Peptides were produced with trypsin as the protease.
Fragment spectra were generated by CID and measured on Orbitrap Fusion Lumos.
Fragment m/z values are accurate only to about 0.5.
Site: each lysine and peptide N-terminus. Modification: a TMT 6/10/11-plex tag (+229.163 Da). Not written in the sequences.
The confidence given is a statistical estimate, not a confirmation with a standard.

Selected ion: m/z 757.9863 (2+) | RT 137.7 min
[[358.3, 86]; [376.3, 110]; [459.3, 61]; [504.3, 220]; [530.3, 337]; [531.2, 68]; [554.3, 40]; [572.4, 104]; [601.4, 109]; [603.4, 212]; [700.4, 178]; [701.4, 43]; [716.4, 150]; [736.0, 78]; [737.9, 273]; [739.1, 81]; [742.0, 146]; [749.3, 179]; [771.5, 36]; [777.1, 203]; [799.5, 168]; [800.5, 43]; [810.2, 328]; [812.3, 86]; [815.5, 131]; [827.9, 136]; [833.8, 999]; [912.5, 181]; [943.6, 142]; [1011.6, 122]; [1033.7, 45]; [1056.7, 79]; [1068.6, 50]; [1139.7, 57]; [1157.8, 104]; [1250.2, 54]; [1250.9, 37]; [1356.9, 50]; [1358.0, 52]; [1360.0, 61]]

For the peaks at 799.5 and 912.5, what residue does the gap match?
Here the gap is 113.0, a match for leucine or isoleucine (L/I) with its residue mass of 113.1.

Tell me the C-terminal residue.
Lysine, written K.

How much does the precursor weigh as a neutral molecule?
First m/z − 1.00728, then × 2: 1513.958 Da.

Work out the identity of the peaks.
376.3 is y1, 504.3 is y3, 603.4 is y4, 716.4 is y5, 815.5 is y6, 943.6 is y7, 1056.7 is y8, 1157.8 is y9, 358.3 is b1, 459.3 is b2, 572.4 is b3, 700.4 is b4, 799.5 is b5, 912.5 is b6, 1011.6 is b7, 1068.6 is b8, 554.3 is b3-H2O, 771.5 is a5, 701.4 is b4 M+1, 800.5 is b5 M+1

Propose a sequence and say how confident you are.
QTIQVIVGAK - very strong, 99%

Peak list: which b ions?
b1, b2, b3, b4, b5, b6, b7 and b8.

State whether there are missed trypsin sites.
None present.

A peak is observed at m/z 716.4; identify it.
m/z: 716.4 | Ion: y5 | Description: the last 5 residues (IVGAK), charge 1+

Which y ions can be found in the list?
y1, y3, y4, y5, y6, y7, y8 and y9.